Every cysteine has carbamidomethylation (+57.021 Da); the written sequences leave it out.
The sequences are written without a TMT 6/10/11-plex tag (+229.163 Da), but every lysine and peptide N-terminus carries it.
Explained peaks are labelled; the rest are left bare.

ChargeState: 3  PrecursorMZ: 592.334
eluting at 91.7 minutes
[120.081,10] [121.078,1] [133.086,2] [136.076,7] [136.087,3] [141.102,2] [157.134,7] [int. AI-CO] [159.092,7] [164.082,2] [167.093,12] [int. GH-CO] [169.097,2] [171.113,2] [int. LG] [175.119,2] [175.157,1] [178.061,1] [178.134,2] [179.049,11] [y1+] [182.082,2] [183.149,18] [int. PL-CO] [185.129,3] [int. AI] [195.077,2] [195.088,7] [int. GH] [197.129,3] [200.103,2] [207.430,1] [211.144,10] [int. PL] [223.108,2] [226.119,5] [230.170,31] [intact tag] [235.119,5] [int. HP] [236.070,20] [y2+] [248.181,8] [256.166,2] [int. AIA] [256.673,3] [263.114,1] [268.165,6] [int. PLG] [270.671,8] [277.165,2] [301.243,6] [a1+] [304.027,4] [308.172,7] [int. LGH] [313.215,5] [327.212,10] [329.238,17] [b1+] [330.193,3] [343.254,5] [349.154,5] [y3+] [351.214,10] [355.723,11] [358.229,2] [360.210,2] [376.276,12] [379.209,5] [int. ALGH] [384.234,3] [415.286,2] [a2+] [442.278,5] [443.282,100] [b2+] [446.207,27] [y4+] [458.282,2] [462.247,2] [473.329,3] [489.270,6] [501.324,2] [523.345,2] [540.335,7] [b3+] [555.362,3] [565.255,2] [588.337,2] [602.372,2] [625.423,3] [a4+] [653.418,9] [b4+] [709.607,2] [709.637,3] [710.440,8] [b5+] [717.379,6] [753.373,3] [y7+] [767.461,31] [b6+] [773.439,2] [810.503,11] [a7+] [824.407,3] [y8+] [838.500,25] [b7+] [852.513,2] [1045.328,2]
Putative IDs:
1. VNPLGGAIALGHPLGC (almost certain)
Modifications: only the fixed ones | Formula: C76[13C]4H132N21[15N]O21S | Monoisotopic mass: 1773.9763 Da | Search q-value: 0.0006

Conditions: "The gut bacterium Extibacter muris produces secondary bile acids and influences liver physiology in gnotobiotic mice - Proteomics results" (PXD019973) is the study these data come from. Taxonomy: Mus musculus. Conditions of this sample: material: liver. Proteolytic enzyme: trypsin. The instrument used was Q Exactive HF.